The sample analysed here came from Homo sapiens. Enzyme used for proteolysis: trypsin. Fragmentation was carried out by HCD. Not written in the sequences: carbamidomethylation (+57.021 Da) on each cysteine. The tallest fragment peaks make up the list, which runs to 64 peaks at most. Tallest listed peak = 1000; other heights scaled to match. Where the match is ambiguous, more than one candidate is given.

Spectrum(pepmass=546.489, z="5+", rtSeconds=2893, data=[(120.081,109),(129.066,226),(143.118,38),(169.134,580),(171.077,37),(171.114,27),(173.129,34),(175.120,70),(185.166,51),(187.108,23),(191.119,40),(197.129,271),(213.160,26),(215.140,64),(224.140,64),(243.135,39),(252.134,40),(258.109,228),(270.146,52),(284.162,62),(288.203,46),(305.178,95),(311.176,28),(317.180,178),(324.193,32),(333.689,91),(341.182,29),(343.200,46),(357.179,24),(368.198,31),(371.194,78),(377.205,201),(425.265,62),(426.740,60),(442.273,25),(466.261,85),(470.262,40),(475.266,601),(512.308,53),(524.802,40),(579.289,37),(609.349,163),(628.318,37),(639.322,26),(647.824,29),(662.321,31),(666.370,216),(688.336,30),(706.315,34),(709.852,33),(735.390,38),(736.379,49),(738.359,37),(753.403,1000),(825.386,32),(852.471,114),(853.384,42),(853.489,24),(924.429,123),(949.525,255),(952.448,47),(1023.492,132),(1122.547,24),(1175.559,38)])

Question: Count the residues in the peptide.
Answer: A total of 26 residues.

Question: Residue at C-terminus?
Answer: Arginine [R].

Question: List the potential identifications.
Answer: GAEIVADTFRDFAVSTVPVSGPSHLR (99%)

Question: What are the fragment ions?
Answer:
120.081	imm. F
129.066	b2
143.118	VA-CO internal
169.134	VP-CO internal
171.114	VA internal
175.120	y1
185.166	IV-CO internal
187.108	VS internal
197.129	VP internal
213.160	IV internal
215.140	EI-CO internal
243.135	EI internal
258.109	b3
284.162	PVS internal
288.203	y2
305.178	y5++
317.180	y9+++
333.689	y6++
341.182	PVSG internal
343.200	a4
368.198	y7-H2O++
371.194	b4
377.205	y7++
425.265	y3
426.740	y8++
466.261	y9-H2O++
470.262	b5
475.266	y9++
524.802	y10++
579.289	b11-H2O++
609.349	y5
666.370	y6
688.336	b13-H2O++
735.390	y7-H2O
736.379	y7-NH3
738.359	b14-NH3++
753.403	y7
852.471	y8
949.525	y9

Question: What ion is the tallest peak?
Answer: You are looking at y7 at m/z 753.403, which corresponds to the last 7 residues (SGPSHLR), charge 1+.

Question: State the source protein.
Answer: Putative hydrolase DDAH2 (DDAH2, O95865), residues 148 to 173.